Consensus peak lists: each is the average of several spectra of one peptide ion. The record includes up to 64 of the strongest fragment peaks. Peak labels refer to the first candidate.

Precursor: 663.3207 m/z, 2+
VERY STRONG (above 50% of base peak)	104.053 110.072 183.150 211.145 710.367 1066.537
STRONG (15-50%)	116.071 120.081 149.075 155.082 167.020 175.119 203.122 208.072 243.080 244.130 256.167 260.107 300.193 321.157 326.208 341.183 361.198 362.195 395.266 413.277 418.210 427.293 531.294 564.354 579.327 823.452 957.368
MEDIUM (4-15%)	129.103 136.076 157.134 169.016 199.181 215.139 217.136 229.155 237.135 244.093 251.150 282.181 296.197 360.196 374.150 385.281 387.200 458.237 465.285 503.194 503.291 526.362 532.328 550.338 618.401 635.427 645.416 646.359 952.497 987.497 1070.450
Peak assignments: 175.119 y1; 579.327 y5; 710.367 y6; 823.452 y7; 952.497 y8; 1066.537 y9; 260.107 b2; 374.150 b3; 503.194 b4; 243.080 b2-NH3; 104.053 imm. M; 120.081 imm. F
Best hit: MQNEIMGFLSR
Confidence: almost certain, 99%
Formula: C56H92N16O17S2
Theoretical neutral mass: 1324.6268 Da
Share of listed intensity explained: 26%
Bonds covered: 6 of 10
Residues whose order the peaks leave open: M1-Q2, G7-S10

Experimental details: Species sampled: Escherichia coli. The peptide ions were fragmented by HCD.